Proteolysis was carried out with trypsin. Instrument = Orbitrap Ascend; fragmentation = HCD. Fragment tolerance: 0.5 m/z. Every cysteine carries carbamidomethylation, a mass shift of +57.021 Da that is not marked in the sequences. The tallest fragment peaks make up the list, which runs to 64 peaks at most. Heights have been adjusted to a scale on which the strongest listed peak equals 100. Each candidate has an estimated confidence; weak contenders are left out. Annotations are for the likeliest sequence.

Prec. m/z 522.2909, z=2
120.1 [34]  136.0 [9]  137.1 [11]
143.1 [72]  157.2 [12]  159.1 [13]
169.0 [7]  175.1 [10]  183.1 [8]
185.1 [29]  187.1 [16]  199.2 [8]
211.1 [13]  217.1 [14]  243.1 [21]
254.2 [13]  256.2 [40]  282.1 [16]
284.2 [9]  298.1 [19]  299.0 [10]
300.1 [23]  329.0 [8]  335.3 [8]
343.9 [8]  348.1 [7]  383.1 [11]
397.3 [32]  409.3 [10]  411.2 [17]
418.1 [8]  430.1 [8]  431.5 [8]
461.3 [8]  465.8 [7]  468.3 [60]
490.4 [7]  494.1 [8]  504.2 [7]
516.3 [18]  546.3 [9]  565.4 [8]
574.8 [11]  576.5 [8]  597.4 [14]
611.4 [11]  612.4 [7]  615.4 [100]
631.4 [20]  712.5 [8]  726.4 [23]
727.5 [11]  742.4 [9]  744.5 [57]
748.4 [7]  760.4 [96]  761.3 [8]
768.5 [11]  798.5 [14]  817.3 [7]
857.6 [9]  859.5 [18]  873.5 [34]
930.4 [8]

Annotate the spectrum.
y1 185.1, y2 298.1, y3 397.3, y4 468.3, y5 615.4, y6 744.5, y7 857.6, b2 187.1, b3 300.1, b8 859.5, y6-18 726.4, b2-18 169.0, b3-18 282.1, b4-18 411.2, a2 159.1, immonium F 120.1, y6-18 iso1 727.5

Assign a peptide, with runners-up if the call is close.
- EGLEFAVIR(+10) - 0.99

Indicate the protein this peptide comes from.
Pseudouridylate synthase 1 homolog (PUS1, Q9Y606), residues 275 to 283.